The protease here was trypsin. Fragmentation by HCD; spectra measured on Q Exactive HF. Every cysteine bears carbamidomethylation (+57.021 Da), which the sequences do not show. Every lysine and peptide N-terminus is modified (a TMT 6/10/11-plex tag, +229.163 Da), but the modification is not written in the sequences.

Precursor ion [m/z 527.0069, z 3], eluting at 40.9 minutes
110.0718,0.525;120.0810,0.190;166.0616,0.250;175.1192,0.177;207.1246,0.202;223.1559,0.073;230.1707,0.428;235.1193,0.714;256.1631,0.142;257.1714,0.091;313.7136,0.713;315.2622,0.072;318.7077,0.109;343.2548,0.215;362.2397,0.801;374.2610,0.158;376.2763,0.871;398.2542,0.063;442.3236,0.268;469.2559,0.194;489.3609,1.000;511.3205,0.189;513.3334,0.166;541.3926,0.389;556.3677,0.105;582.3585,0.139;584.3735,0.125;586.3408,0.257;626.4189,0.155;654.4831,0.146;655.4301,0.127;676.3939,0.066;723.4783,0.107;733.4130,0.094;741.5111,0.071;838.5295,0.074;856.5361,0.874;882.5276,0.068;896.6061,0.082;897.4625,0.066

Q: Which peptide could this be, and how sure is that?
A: LVVISDPHIK
Certainty: 0.99

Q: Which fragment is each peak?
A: 110.0718 immonium H, 207.1246 internal PH-CO, 230.1707 cleaved tag, 235.1193 internal PH, 313.7136 y3++, 315.2622 a1, 343.2548 b1, 362.2397 y4++, 376.2763 y1, 442.3236 b2, 489.3609 y2, 541.3926 b3, 626.4189 y3, 654.4831 b4, 723.4783 y4, 741.5111 b5, 838.5295 b6-H2O, 856.5361 b6

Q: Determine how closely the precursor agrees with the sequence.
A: The theoretical value, m/z 527.0043, yields a relative error of +4.9 ppm.